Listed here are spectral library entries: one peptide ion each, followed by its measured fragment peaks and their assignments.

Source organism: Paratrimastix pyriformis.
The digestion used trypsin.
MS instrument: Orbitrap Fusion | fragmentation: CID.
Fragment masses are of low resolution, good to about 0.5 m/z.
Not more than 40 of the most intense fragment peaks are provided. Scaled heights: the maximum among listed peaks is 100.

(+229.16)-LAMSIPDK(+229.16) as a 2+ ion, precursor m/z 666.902
BEGIN PEAKS
[230.26,24];
[315.43,8];
[343.32,10] b1;
[376.26,92] y1;
[414.27,22] b2;
[429.11,6];
[508.58,29];
[545.29,21] b3;
[586.40,8];
[588.30,100] y3;
[589.37,10] y3 isotope;
[593.55,5];
[601.94,8];
[613.51,5];
[614.37,5];
[619.31,9];
[632.29,38] b4;
[645.58,8];
[651.09,29];
[657.90,33] precursor-18^2+;
[699.26,5];
[701.39,8] y4;
[712.36,6];
[717.67,10];
[719.02,5];
[727.38,34] b5-18;
[745.38,63] b5;
[759.59,5];
[780.37,5];
[788.34,22] y5;
[810.32,6];
[837.32,5];
[919.54,19] y6;
[957.61,66] b7;
[990.55,27] y7;
[1016.82,7];
[1174.70,6];
[1175.77,7];
[1176.78,17];
[1177.66,21]
END PEAKS
How sure: 99%